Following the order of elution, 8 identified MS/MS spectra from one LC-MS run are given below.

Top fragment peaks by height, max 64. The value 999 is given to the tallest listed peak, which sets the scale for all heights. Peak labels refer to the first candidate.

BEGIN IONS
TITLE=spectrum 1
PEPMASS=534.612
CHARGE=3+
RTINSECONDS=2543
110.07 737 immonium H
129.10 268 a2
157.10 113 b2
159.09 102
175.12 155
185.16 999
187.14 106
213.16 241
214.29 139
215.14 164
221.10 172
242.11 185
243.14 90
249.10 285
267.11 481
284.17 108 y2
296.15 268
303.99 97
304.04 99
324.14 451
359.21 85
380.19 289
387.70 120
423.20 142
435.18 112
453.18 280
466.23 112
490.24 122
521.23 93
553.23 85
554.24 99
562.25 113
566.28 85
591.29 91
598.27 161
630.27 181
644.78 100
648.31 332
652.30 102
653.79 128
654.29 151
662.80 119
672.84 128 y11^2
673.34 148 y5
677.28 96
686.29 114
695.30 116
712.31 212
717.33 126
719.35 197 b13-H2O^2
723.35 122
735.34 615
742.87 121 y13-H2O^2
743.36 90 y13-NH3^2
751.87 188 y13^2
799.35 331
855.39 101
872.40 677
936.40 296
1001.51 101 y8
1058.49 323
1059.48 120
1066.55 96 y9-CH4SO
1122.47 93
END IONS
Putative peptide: VGTTLEEAKEIM(ox)HK (confidence 90%)
Elemental formula: C68H116N18O24S | Calculated monoisotopic mass: 1600.8131 Da | Source protein: Inosine-5'-monophosphate dehydrogenase (guaB, A0AAI8ML05) | Residues: 162-175 | Species: Helicobacter cinaedi
Likely also present: VLEHWHSGTMTM(ox)R (3+, m/z 534.25): y1 175.12, b2 213.16, y3 423.20, y4 554.24, y6 712.31, y7 799.35, y8 936.40, y9 1122.47

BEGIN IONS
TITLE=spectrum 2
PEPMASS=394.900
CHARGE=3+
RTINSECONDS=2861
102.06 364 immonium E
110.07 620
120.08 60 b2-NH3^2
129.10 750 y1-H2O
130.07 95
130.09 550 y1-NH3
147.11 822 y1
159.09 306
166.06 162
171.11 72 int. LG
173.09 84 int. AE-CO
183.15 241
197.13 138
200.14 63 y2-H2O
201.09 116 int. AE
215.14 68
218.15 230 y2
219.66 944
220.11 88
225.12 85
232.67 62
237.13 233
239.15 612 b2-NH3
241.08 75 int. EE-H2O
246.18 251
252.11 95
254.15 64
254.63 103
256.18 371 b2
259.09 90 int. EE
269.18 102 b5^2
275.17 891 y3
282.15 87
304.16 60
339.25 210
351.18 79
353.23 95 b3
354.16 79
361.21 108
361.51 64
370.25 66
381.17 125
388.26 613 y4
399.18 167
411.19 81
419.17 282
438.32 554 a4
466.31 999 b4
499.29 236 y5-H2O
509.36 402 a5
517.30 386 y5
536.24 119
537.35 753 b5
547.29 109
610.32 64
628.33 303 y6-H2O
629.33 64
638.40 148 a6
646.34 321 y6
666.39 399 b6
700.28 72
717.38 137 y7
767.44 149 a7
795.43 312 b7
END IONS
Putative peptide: VRPIAEELGAK (confidence 99%)
Elemental formula: C52H91N15O16 | Calculated monoisotopic mass: 1181.6768 Da | Source protein: Enoyl-[acyl-carrier-protein] reductase [NADH] (HCBAA847_2187, A0AAI8QHU7) | Residues: 47-57 | Species: Helicobacter cinaedi

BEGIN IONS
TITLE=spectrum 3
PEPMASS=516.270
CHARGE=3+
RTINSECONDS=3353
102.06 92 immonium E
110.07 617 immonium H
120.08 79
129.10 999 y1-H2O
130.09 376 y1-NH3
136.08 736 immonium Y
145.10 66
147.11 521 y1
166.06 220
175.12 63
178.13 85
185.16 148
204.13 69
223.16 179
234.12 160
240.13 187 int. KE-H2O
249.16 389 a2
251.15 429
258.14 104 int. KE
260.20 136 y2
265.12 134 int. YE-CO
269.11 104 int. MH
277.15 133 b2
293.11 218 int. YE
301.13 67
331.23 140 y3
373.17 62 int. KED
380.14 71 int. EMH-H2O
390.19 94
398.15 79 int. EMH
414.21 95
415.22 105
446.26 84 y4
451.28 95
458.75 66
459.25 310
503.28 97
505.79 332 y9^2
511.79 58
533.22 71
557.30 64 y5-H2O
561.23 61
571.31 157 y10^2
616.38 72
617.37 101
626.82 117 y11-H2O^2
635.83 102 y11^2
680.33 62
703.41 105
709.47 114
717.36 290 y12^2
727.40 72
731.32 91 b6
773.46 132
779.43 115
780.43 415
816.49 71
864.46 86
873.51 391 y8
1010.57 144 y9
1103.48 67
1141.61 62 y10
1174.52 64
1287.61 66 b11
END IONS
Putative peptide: IYEMHGLKEDALK (confidence 99%)
Elemental formula: C69H111N17O21S | Calculated monoisotopic mass: 1545.7861 Da

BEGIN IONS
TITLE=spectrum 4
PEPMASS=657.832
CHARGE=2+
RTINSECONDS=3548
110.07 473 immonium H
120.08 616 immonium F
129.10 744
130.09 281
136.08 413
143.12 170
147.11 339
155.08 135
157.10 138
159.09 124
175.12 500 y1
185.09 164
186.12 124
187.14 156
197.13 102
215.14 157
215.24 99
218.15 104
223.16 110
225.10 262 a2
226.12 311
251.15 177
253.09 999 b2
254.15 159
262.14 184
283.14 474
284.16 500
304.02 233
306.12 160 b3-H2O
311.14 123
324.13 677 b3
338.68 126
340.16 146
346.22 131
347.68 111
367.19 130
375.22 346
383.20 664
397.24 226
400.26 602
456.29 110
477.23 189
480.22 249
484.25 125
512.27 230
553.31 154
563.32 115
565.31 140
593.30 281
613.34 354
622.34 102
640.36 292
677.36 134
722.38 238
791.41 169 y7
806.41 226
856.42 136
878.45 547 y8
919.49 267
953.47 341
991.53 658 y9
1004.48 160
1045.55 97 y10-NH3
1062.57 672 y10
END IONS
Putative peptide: DHALSGNLQGFR (confidence 90%)
Elemental formula: C56H87N19O18 | Calculated monoisotopic mass: 1313.6476 Da | Source protein: Addiction module toxin (HCBAA847_1928, A0AAI8QGY2) | Residues: 44-55 | Species: Helicobacter cinaedi

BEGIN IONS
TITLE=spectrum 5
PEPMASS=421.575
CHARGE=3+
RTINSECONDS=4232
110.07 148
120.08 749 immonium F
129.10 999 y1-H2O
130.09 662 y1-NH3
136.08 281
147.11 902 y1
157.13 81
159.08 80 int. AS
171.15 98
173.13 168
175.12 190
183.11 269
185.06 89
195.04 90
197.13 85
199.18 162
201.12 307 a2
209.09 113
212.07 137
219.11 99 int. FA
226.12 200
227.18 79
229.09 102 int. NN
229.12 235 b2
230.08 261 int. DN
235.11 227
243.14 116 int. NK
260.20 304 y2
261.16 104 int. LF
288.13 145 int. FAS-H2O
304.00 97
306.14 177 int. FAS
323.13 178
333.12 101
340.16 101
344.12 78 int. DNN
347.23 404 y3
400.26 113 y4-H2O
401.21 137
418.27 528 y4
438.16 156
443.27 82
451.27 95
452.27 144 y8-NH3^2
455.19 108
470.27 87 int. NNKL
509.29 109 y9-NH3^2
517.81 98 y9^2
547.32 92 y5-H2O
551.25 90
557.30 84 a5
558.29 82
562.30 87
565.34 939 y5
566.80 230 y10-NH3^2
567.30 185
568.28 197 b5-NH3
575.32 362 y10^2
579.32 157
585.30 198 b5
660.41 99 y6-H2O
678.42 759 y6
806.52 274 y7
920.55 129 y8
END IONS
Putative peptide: LDNNKLFASLK (confidence 99%)
Elemental formula: C57H95N15O17 | Calculated monoisotopic mass: 1261.7030 Da

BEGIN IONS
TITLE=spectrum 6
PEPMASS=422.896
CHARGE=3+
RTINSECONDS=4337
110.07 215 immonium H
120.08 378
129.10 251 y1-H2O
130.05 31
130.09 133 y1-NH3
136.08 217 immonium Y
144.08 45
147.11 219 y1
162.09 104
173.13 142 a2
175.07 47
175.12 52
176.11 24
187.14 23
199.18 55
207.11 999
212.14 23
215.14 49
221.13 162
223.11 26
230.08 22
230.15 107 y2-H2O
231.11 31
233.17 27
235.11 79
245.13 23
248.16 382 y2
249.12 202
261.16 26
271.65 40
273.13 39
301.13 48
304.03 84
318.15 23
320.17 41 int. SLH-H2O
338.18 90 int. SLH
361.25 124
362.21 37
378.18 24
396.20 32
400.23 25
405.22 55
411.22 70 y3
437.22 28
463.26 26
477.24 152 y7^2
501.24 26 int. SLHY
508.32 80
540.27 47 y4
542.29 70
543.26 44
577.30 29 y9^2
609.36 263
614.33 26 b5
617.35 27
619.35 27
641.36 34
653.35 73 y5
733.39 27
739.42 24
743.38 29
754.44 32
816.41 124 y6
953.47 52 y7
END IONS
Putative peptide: ISLHYLEYTK (confidence 99%)
Elemental formula: C60H91N13O17 | Calculated monoisotopic mass: 1265.6656 Da | Source protein: RQC P-site tRNA stabilizing factor (rqcP, A0AAI8MM44) | Residues: 47-56 | Species: Helicobacter cinaedi

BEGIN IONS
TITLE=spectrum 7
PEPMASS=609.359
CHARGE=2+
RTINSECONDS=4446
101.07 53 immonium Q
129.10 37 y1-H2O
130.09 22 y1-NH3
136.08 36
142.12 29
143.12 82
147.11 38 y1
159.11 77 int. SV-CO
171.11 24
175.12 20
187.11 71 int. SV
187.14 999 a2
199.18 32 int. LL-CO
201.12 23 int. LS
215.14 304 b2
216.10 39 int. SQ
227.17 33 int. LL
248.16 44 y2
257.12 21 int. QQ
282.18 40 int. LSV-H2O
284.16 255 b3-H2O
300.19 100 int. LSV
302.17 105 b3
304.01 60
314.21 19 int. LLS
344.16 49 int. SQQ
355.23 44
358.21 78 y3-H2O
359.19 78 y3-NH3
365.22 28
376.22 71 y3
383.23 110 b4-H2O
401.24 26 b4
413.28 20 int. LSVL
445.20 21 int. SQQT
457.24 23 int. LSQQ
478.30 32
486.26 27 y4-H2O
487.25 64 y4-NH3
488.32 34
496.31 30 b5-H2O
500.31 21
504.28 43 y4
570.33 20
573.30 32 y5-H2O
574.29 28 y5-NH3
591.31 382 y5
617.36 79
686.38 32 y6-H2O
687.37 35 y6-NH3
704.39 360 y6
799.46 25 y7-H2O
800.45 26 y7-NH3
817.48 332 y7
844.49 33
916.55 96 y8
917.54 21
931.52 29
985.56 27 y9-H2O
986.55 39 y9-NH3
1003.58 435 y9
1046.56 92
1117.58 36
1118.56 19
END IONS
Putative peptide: TLSVLLSQQTK (confidence 99%)
Elemental formula: C53H96N14O18 | Calculated monoisotopic mass: 1216.7027 Da

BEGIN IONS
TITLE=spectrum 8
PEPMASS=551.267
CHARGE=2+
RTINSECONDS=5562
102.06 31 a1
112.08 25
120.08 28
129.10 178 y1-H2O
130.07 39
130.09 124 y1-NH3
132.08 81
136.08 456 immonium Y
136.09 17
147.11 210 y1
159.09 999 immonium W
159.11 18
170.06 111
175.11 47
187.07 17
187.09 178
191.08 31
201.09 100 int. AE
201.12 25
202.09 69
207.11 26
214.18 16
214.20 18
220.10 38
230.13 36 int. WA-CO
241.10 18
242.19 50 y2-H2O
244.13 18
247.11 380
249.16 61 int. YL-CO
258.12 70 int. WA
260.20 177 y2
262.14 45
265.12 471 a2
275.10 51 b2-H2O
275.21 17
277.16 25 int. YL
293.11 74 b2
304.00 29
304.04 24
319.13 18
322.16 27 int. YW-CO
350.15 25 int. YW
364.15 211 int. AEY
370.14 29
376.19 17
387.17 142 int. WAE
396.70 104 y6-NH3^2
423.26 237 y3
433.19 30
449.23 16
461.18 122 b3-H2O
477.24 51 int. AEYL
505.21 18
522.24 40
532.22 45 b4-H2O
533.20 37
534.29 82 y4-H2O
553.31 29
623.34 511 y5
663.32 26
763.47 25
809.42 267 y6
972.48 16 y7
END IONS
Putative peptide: EYWAEYLK (confidence 99%)
Elemental formula: C54H72N10O15 | Calculated monoisotopic mass: 1100.5179 Da

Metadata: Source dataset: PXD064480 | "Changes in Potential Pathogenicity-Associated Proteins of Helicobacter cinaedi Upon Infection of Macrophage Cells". Organism(s): Helicobacter cinaedi CCUG 18818 = ATCC BAA-847. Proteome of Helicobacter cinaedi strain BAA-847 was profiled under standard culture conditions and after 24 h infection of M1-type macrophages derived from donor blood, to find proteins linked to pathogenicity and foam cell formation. Sample details: strain: ATCC BAA-847. For digestion, trypsin was used. Measured on Q Exactive HF.